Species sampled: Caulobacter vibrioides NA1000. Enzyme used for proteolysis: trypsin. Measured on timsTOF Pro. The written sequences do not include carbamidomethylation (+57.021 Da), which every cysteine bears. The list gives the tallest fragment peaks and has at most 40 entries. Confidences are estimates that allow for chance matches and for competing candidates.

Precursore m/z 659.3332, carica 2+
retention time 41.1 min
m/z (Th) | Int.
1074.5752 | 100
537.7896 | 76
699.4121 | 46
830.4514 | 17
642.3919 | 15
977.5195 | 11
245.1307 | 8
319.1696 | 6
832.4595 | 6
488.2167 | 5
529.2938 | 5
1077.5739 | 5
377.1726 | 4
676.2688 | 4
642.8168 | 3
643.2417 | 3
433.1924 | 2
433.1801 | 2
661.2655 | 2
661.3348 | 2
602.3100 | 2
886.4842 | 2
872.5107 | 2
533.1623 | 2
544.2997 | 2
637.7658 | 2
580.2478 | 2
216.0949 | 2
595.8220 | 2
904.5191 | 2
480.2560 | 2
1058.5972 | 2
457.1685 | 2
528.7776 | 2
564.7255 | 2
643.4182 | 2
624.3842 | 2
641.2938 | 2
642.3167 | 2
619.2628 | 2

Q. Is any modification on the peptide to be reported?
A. No, nothing to report.

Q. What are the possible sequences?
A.
1. NEPFMGPLISGR (0.99)

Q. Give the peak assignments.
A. y3 (319.1696); y6 (642.3919); y7 (699.4121); y8 (830.4514); y9 (977.5195); y10 (1074.5752); y10^2+ (537.7896); y11^2+ (602.3100); b4 (488.2167); b6 (676.2688); y6-18 (624.3842); y9-18^2+ (480.2560); y10-18^2+ (528.7776); a2 (216.0949)

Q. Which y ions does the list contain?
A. y3, y6, y7, y8, y9, y10 and y11.